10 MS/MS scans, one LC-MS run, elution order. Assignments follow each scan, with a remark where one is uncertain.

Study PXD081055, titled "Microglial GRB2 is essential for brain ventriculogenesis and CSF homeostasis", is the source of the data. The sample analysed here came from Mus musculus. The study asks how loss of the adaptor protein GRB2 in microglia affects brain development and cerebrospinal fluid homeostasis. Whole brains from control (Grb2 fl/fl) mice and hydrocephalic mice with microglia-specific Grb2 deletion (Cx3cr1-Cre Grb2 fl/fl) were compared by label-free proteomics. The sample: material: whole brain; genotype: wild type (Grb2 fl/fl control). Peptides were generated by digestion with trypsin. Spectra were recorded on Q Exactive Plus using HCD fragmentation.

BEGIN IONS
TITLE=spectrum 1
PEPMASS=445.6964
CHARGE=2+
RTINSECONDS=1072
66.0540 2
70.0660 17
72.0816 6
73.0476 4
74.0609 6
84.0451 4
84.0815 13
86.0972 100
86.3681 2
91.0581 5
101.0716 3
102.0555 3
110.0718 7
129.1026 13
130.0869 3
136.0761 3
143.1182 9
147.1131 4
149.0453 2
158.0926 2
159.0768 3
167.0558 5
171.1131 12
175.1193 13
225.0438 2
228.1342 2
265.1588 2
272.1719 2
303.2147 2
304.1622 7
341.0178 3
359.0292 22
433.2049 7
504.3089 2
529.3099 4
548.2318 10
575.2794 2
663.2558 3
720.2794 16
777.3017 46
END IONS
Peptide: LGGDDEER (0.99)
Intensity explained: 63%
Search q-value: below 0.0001
Residues whose order the peaks leave open: none
Peak labels:
* 84.0451 = immonium E-H2O
* 86.0972 = immonium L/I
* 102.0555 = immonium E
* 143.1182 = a2+
* 158.0926 = y1-NH3+
* 171.1131 = b2+
* 175.1193 = y1+
* 228.1342 = b3+
* 304.1622 = y2+
* 433.2049 = y3+
* 548.2318 = y4+
* 663.2558 = y5+
* 720.2794 = y6+
* 777.3017 = y7+

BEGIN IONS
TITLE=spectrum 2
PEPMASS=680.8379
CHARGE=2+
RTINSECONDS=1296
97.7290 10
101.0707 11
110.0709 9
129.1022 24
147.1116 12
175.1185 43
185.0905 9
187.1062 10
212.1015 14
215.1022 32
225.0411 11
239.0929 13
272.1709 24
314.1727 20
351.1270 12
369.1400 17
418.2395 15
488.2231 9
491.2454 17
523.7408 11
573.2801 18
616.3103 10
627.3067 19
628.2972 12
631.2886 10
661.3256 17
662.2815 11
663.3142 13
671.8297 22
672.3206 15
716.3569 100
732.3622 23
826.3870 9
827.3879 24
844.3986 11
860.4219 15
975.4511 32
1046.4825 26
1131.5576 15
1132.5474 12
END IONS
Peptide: QTSSLQPQSQEK (0.90)
Intensity explained: 38%
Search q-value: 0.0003
Residues whose order the peaks leave open: Q1-T2, S3-Q6, P7-Q8, S9-E11
Peak labels:
* 101.0707 = a1+
* 129.1022 = y1-H2O+
* 147.1116 = y1+
* 212.1015 = b2-H2O+
* 491.2454 = y4+
* 627.3067 = b6-H2O+
* 628.2972 = b6-NH3+
* 671.8297 = parent-H2O++
* 672.3206 = parent-NH3++
* 716.3569 = y6+
* 827.3879 = y7-NH3+
* 1131.5576 = y10+

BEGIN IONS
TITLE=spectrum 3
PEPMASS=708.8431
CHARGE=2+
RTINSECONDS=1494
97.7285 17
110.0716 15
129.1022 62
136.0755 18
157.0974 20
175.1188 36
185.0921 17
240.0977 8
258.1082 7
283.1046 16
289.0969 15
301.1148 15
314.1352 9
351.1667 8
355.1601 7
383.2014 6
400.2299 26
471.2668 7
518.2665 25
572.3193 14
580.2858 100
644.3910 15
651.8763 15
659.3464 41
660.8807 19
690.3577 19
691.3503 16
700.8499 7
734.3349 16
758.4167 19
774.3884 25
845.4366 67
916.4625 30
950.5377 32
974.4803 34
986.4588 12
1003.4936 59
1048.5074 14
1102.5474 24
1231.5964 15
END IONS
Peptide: ENGLSAAQQGSAQR (0.98)
Intensity explained: 24%
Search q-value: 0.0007
Residues whose order the peaks leave open: E1-G3, G10-Q13
Peak labels:
* 175.1188 = y1+
* 283.1046 = b3-H2O+
* 301.1148 = b3+
* 518.2665 = y5+
* 774.3884 = y7+
* 916.4625 = y9+
* 986.4588 = y10-NH3+
* 1003.4936 = y10+
Looks chimeric with: SPEQESVSTAPQR (2+, m/z 708.34): b2+ 185.0921, b3+ 314.1352, y3+ 400.2299, y4+ 471.2668, y5+ 572.3193, y6+ 659.3464, y7+ 758.4167, y10+ 1102.5474, y11+ 1231.5964

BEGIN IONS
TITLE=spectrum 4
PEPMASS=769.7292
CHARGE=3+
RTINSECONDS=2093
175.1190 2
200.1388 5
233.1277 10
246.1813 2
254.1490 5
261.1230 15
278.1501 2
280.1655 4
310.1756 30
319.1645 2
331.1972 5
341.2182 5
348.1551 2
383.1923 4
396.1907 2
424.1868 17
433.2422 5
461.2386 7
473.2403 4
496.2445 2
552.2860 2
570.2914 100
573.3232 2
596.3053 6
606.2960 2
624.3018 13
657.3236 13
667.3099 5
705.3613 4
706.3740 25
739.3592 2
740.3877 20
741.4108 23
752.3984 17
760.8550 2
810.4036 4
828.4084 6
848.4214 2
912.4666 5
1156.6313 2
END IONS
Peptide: GPVETKSEPPESEAKPAPTEVK (0.90)
Intensity explained: 21%
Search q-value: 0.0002
Residues whose order the peaks leave open: G1-V3, S7-E8, P9-E11, S12-K15, P16-A17, P18-E20, V21-K22
Peak labels:
* 200.1388 = internal AK
* 246.1813 = y2+
* 254.1490 = b3+
* 383.1923 = b4+
* 573.3232 = y5+
* 740.3877 = y14++
* 741.4108 = y7+
* 810.4036 = b8-H2O+
* 828.4084 = b8+
* 848.4214 = y16++
* 912.4666 = y17++
* 1156.6313 = y11+

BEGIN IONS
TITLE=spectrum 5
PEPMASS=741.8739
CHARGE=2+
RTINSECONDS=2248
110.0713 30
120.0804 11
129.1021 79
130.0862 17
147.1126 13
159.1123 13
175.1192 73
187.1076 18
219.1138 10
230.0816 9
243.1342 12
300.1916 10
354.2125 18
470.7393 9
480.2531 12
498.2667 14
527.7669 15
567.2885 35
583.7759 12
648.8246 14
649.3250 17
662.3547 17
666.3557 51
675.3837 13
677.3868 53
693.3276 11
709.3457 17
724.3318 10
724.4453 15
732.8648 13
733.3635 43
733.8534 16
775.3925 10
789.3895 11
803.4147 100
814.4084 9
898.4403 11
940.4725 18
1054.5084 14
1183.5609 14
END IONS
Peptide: SVLENHHVSAAYR (0.99)
Intensity explained: 59%
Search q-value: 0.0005
Residues whose order the peaks leave open: S1-V2, A10-Y12
Peak labels:
* 110.0713 = immonium H
* 159.1123 = a2+
* 175.1192 = y1+
* 187.1076 = b2+
* 243.1342 = internal LE
* 300.1916 = b3+
* 470.7393 = y8++
* 480.2531 = y4+
* 527.7669 = y9++
* 567.2885 = y5+
* 583.7759 = y10-NH3++
* 648.8246 = y11++
* 649.3250 = y6-NH3+
* 666.3557 = y6+
* 732.8648 = parent-H2O++
* 733.3635 = parent-NH3++
* 803.4147 = y7+
* 940.4725 = y8+
* 1054.5084 = y9+
* 1183.5609 = y10+

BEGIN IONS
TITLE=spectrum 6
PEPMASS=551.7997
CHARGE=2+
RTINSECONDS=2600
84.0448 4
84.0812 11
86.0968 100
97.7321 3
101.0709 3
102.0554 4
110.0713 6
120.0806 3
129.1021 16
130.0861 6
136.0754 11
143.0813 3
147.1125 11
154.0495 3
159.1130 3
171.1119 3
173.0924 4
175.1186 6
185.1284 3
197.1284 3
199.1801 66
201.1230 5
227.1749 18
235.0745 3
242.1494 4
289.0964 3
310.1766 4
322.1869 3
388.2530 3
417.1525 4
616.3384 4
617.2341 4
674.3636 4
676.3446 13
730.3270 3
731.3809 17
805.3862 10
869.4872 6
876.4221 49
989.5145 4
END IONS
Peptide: LIAEC(+57.02)QQLK (0.99)
Intensity explained: 77%
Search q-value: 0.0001
Residues whose order the peaks leave open: C5-Q6, Q7-L8
Peak labels:
* 84.0448 = immonium E-H2O
* 84.0812 = immonium K-NH3
* 86.0968 = immonium L/I
* 101.0709 = immonium Q
* 102.0554 = immonium E
* 129.1021 = y1-H2O+
* 130.0861 = y1-NH3+
* 147.1125 = y1+
* 185.1284 = internal IA
* 199.1801 = a2+
* 227.1749 = b2+
* 242.1494 = internal QL
* 289.0964 = internal C(+57.02)Q
* 388.2530 = y3+
* 417.1525 = internal C(+57.02)QQ
* 676.3446 = y5+
* 805.3862 = y6+
* 876.4221 = y7+
* 989.5145 = y8+

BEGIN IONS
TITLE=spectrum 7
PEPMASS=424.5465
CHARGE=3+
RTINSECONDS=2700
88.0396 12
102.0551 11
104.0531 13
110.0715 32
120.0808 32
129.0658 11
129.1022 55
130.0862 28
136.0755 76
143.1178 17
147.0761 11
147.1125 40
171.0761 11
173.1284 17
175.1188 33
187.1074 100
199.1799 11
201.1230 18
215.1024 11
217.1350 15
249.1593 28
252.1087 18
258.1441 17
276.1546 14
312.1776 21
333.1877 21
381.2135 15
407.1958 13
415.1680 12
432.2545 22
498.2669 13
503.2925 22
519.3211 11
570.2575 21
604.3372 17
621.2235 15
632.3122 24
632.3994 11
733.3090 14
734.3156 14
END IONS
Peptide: SSASFSTTAVSAR (0.90)
Intensity explained: 18%
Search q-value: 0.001
Residues whose order the peaks leave open: S1-T7, S11-A12
Peak labels:
* 120.0808 = immonium F
* 147.0761 = a2+
* 175.1188 = y1+
* 333.1877 = y3+
* 432.2545 = y4+
* 503.2925 = y5+
* 604.3372 = y6+

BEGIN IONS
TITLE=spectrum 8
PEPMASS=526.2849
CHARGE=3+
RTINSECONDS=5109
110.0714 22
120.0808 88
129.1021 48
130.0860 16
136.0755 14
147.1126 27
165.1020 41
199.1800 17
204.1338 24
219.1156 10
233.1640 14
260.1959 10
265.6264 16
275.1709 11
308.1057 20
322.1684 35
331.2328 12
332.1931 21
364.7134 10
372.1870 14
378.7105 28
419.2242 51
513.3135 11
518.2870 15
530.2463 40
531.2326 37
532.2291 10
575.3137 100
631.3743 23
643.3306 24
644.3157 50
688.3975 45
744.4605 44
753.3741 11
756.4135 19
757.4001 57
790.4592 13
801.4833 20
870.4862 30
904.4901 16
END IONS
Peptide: ELALDHGSLQALGPR (0.55); or anything else (0.45)
Peak labels:
* 110.0714 = immonium H
* 165.1020 = y3++
* 513.3135 = y5+
* 518.2870 = y10++

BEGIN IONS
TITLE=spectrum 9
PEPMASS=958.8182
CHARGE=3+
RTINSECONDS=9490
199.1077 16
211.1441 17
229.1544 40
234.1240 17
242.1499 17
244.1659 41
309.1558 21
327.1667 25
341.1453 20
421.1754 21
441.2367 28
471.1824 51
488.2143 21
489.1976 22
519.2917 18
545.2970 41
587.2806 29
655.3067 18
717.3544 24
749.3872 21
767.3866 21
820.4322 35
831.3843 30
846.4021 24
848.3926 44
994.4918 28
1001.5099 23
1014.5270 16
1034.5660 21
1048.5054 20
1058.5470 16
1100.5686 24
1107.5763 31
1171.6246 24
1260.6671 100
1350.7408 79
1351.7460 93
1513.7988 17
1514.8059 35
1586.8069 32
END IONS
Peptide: NFPDQFVPITEPTQPETIAVMSWVK (0.90)
Intensity explained: 40%
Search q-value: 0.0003
Residues whose order the peaks leave open: N1-V7, P8-I9, T10-E11, P12-Q14, P15-E16, T17-I18, V20-M21, S22-K25
Peak labels:
* 229.1544 = y2-NH3+
* 234.1240 = a2+
* 309.1558 = internal PTQ-H2O
* 327.1667 = internal PTQ
* 341.1453 = internal PDQ
* 441.2367 = internal PITE
* 488.2143 = internal FPDQ
* 519.2917 = y4+
* 587.2806 = internal PDQFV
* 749.3872 = y6+
* 820.4322 = y7+
* 848.3926 = b7+
* 1034.5660 = y9+
* 1058.5470 = b9+
* 1260.6671 = y11+
* 1586.8069 = y14+

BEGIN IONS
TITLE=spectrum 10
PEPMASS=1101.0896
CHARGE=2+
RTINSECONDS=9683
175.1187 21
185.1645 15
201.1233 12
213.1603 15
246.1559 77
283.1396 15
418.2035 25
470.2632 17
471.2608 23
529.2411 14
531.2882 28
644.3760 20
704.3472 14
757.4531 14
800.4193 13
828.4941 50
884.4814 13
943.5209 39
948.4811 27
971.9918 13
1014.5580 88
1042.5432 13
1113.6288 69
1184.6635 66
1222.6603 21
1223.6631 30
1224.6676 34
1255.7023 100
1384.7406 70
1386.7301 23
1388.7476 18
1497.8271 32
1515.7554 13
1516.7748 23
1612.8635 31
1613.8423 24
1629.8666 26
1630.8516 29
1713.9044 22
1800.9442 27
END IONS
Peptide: VLSTSTDLEAAVADALLLGDAR (0.99)
Intensity explained: 71%
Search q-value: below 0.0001
Residues whose order the peaks leave open: V1-L2, S3-T4, G19-D20
Peak labels:
* 175.1187 = y1+
* 185.1645 = a2+
* 201.1233 = internal LS
* 213.1603 = b2+
* 246.1559 = y2+
* 418.2035 = y4+
* 470.2632 = b5-H2O+
* 531.2882 = y5+
* 644.3760 = y6+
* 704.3472 = b7+
* 757.4531 = y7+
* 828.4941 = y8+
* 943.5209 = y9+
* 1014.5580 = y10+
* 1042.5432 = y21-H2O++
* 1113.6288 = y11+
* 1184.6635 = y12+
* 1255.7023 = y13+
* 1384.7406 = y14+
* 1497.8271 = y15+
* 1612.8635 = y16+
* 1713.9044 = y17+
* 1800.9442 = y18+